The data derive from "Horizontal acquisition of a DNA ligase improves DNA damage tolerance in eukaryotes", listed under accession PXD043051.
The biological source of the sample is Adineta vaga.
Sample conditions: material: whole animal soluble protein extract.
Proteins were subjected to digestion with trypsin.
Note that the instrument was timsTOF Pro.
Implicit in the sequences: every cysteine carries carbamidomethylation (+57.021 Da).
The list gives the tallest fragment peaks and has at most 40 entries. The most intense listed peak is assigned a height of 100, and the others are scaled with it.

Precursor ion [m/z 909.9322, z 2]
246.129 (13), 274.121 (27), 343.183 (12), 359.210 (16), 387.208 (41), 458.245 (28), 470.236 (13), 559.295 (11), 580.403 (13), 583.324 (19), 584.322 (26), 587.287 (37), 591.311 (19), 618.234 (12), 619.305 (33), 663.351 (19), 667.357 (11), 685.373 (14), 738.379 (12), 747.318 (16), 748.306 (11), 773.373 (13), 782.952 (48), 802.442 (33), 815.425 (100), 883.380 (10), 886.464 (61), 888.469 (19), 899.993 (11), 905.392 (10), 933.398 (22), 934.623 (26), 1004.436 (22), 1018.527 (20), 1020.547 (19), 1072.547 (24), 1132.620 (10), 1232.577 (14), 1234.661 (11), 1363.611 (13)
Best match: CLIAECWAPVSELDR
Probability correct: 99%
Mods: only the fixed ones; Chemical formula: C78H123N21O25S2; Explained intensity: 54%; Cleavages seen: 8 of 14; Measured neutral mass: 1817.850 Da; Order not fixed by the main ion series: C1-L2, P9-V10, S11-R15
Matched peaks: 619.305 is y_5, 815.425 is y_7, 886.464 is y_8, 1072.547 is y_9, 1232.577 is y_10, 773.373 is y_13^2+, 274.121 is b_2, 387.208 is b_3, 458.245 is b_4, 587.287 is b_5, 747.318 is b_6, 933.398 is b_7, 1004.436 is b_8, 246.129 is a_2, 359.210 is a_3, 559.295 is a_5